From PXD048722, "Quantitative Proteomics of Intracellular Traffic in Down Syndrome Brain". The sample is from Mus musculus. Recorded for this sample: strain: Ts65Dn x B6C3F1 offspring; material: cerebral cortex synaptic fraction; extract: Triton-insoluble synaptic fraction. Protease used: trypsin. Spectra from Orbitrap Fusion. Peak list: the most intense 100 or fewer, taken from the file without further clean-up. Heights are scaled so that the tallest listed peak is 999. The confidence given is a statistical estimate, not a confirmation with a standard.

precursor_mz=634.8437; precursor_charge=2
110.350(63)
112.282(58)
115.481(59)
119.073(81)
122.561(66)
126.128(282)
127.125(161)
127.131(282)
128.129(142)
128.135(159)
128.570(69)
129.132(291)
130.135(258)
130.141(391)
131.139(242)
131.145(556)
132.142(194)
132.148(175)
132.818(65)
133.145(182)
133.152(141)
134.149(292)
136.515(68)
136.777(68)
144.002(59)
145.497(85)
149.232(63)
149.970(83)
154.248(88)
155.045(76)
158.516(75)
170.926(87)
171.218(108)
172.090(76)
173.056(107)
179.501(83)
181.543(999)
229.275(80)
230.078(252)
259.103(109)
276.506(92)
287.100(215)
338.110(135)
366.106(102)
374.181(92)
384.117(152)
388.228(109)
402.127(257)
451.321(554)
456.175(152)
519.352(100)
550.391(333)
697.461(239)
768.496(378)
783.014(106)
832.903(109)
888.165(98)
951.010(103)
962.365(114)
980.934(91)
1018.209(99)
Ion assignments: reporter ion at 126.128 | reporter ion at 127.125 | reporter ion at 127.131 | reporter ion at 128.129 | reporter ion at 128.135 | reporter ion at 129.132 | reporter ion at 130.135 | reporter ion at 130.141 | reporter ion at 131.139 | reporter ion at 131.145 | reporter ion at 132.142 | reporter ion at 132.148 | reporter ion at 133.145 | reporter ion at 133.152 | reporter ion at 134.149 | b2-H2O+ at 155.045 | b2+ at 173.056 | b3+ at 230.078 | a4+ at 259.103 | b4+ at 287.100 | b5-H2O+ at 384.117 | b5+ at 402.127 | y1+ at 451.321 | y2+ at 550.391 | y3+ at 697.461 | y4+ at 768.496
Possible peptides:
  DGGGDVAFVK(+304.21), probability 99%
Modifications: a TMTpro tag on K10; Formula: C50[13C]7H90N12[15N]2O18; Monoisotopic mass: 1267.6733 Da; Precursor mass error: -0.4 ppm; Matched intensity: 62%; Cleavages seen: 8 of 9